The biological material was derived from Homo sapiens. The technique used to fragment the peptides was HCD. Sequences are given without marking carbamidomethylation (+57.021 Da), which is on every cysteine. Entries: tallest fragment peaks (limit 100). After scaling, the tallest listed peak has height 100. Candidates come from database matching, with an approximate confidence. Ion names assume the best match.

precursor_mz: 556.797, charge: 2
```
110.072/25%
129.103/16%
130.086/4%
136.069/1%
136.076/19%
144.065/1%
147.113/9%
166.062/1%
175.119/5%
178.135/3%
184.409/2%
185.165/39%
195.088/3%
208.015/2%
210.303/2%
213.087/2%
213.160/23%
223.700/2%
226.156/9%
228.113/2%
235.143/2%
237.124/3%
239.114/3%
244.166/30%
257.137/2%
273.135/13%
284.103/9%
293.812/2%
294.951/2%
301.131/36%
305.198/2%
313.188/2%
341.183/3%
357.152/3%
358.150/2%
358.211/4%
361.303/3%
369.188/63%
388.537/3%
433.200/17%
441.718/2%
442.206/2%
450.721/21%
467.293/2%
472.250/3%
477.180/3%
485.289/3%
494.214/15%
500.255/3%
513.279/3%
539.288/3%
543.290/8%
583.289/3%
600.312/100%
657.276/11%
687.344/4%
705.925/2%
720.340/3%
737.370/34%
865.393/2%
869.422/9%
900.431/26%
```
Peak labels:
110.072: immonium H
129.103: y1-H2O
130.086: y1-NH3
136.076: immonium Y
147.113: y1
185.165: a2
195.088: int HG
213.160: b2
226.156: y2-H2O
244.166: y2
273.135: int YH-CO
301.131: int YH
341.183: y3-NH3
357.152: int GANN
358.150: int YHG
358.211: y3
369.188: y7++
442.206: y8-NH3++
450.721: y8++
472.250: y4
485.289: a4
500.255: y9++
513.279: b4
543.290: y5
583.289: y6-NH3
600.312: y6
720.340: y7-NH3
737.370: y7
869.422: b8
900.431: y8
Possible identities: {"LVYHGANNPK": "99%"}
Modifications: none | Share of listed intensity explained: 82% | Backbone bonds with an ion: 9 of 9 | From protein: Tetratricopeptide repeat protein 13 (TTC13, Q8NBP0) | Protein positions: 629-638